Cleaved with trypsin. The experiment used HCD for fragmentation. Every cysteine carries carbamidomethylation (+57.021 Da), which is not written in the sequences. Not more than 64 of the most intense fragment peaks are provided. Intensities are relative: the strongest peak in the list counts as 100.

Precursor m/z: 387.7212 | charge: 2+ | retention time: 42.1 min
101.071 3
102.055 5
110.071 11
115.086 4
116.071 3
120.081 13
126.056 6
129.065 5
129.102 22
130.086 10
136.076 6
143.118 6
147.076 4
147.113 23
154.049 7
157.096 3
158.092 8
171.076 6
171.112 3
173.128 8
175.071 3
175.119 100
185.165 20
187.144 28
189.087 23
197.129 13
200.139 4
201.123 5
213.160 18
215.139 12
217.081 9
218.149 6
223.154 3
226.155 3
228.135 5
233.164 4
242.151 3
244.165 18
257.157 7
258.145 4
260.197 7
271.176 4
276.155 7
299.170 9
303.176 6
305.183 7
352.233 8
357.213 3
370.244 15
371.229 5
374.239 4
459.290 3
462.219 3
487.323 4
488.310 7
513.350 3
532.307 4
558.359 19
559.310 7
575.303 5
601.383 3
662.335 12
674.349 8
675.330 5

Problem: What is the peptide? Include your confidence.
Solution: SEALNLK (almost certain)

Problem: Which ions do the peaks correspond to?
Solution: immonium E (102.055), y1-H2O (129.102), y1-NH3 (130.086), y1 (147.113), a2 (189.087), b2 (217.081), y4++ (244.165), y2 (260.197), internal ALN (299.170), y3-NH3 (357.213), y3 (374.239), y4 (487.323), y5 (558.359)